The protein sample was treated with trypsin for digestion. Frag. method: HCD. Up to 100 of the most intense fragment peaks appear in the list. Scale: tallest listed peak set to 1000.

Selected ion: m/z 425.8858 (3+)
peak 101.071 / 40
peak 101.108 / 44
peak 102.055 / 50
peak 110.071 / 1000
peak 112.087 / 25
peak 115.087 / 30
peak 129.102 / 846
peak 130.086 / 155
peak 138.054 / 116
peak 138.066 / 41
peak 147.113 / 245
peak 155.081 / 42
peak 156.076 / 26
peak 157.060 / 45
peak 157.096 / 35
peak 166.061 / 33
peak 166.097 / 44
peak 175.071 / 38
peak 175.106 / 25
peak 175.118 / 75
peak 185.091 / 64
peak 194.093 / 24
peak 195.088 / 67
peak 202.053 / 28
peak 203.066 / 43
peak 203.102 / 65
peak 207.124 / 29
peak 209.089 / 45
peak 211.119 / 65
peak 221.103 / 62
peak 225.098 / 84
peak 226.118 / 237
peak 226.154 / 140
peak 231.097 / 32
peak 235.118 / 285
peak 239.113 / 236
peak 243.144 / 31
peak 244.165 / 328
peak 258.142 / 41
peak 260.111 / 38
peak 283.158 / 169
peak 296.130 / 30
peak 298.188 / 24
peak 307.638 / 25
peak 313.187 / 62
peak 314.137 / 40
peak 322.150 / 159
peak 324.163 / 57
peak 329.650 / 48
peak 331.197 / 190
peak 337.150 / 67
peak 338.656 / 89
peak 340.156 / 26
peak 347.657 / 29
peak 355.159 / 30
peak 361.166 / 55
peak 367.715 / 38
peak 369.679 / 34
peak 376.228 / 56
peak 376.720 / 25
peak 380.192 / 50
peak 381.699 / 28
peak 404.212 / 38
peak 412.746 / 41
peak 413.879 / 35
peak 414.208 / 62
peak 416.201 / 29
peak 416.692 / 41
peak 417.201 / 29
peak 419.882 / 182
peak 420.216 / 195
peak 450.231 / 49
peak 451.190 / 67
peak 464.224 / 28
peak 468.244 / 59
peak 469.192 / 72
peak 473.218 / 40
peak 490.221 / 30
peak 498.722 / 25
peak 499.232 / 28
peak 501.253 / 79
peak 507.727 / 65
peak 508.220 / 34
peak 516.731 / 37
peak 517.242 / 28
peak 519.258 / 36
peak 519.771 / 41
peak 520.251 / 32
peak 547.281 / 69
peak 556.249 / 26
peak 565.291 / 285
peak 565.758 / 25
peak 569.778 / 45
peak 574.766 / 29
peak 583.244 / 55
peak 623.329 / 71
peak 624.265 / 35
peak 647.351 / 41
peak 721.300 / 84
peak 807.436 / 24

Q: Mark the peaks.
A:
147.11 y1 +K
244.17 y2 +P
331.20 y3 +S
283.16 y5²⁺ +PH
239.11 b2 +HT
583.24 b5 +TEN
129.10 y1-H2O
130.09 y1-NH3
226.15 y2-H2O
313.19 y3-H2O
157.10 y3-H2O²⁺
226.12 y4-NH3²⁺
221.10 b2-H2O
322.15 b3-H2O
451.19 b4-H2O
347.66 b6-NH3²⁺
464.22 b8-H2O²⁺
211.12 a2
419.88 parent-H2O³⁺
175.11 TT-CO internal
185.09 SP internal
203.10 TT internal
207.12 PH-CO internal
225.10 HS internal
231.10 TE internal
235.12 PH internal
243.14 NK internal
101.11 imm K
102.06 imm E
110.07 imm H
420.22 parent-H2O³⁺+i

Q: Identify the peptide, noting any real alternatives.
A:
#1 HTTENKPHSPK: near certain, 99%

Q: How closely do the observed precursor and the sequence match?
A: Error -0.9 ppm vs. calculated m/z 425.8862.

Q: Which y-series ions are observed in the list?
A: y1, y2, y3 and y5.

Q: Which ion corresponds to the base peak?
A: The ion imm H gives the peak at m/z 110.071; it corresponds to the immonium ion of histidine.

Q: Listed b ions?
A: b2 and b5.